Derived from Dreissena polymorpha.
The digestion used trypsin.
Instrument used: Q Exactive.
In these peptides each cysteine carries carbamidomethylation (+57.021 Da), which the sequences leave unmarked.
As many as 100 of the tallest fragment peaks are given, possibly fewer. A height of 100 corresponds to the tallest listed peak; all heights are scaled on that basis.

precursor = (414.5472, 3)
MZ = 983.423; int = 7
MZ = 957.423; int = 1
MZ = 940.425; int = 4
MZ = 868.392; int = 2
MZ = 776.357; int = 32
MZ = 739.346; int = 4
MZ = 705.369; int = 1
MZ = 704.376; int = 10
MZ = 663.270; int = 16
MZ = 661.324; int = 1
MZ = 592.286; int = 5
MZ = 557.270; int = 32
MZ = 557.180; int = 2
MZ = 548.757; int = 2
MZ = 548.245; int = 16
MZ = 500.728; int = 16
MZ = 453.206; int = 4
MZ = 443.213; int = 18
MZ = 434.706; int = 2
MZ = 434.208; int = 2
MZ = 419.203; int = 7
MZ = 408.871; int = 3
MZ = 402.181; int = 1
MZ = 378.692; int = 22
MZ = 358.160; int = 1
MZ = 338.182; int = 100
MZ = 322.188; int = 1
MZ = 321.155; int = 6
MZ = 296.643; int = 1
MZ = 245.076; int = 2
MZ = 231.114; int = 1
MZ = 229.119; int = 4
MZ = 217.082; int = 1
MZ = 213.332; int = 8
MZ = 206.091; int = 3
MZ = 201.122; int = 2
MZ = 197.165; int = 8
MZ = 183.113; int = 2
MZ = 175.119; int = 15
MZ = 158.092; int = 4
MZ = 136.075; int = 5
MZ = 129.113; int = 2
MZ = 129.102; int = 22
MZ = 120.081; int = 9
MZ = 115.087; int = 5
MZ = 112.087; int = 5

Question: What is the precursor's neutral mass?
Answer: 1240.620 Da, the result of (m/z minus 1.00728) times 3.

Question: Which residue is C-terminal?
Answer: R = arginine.

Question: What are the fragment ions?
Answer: 112.087 = imm. R-NH3; 120.081 = imm. F; 129.113 = imm. R; 136.075 = imm. Y; 158.092 = y1-NH3+; 175.119 = y1+; 201.122 = internal LD-CO; 217.082 = internal DE-CO; 229.119 = internal LD; 245.076 = internal DE; 296.643 = y4-NH3++; 321.155 = y2-NH3+; 338.182 = y2+; 358.160 = internal LDE; 378.692 = y5++; 408.871 = precursor-NH3+++; 419.203 = internal FRD; 434.208 = y6-H2O++; 434.706 = y6-H2O++ M+1; 443.213 = y6++; 453.206 = y3+; 500.728 = y7++; 548.245 = internal DEFR; 548.757 = y8-NH3++; 557.270 = y8++; 592.286 = y4-NH3+; 739.346 = y5-NH3+; 868.392 = y6-NH3+; 983.423 = y7-NH3+

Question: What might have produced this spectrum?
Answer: KLDEFRDYR - 0.99

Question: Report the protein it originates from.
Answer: F-actin cross-linking protein (DPMN_090261, A0A9D4KXE1), residues 311 to 319.

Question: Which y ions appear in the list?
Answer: y1, y2, y3, y5, y6, y7 and y8.

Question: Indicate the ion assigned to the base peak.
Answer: The signal at m/z 338.182 corresponds to y2+, namely the last 2 residues (YR), charge 1+.

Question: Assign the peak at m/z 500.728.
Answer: That peak, m/z 500.728, is y7++: the last 7 residues (DEFRDYR), charge 2+.